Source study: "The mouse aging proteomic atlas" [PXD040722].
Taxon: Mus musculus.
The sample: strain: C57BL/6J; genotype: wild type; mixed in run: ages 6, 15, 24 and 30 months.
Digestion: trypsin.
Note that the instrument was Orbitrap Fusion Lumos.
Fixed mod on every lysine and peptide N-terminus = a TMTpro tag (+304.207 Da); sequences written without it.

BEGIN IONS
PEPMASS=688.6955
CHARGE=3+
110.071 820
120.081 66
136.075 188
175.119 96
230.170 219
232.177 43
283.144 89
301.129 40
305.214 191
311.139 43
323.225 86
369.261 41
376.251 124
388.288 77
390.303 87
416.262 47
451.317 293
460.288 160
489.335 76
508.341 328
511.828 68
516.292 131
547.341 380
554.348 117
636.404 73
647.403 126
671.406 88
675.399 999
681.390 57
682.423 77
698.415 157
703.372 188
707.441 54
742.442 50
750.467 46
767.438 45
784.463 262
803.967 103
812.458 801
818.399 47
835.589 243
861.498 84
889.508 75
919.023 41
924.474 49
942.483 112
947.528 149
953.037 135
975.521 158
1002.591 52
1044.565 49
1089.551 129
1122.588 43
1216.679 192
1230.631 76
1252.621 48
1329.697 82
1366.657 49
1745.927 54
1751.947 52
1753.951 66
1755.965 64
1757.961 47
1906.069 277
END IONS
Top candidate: IEQHYFEDW(+3.99)GK
Match confidence: good
Modifications: oxidation to kynurenine on W9 | Elemental formula: C83[13C]14H140N18[15N]4O27 | Calculated monoisotopic mass: 2063.0609 Da | Precursor mass error: +1.8 ppm | Intensity explained: 61% | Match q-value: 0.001 | From protein: Metaxin-2 (Mtx2, O88441) | Location: 249-259 | Organism: Mus musculus | Measured neutral mass: 2063.065 Da
Annotation:
- b3, 675.399
- H immonium, 110.071
- b4, 812.458
- b2, 547.341
- y2, 508.341
- y1, 451.317
- a4, 784.463
- tag ion, 305.214
- Y immonium, 136.075
- b5, 975.521
- y3, 698.415
- a5, 947.528
- y6, 1089.551
- a3, 647.403
- y5, 942.483
- int(YF-CO), 283.144
- a1, 390.303
- F immonium, 120.081
- y3-NH3, 681.390
- b8, 1366.657
- y5-H2O, 924.474
- y7, 1252.621
- int(YF), 311.139
- b6, 1122.588
- int(HY), 301.129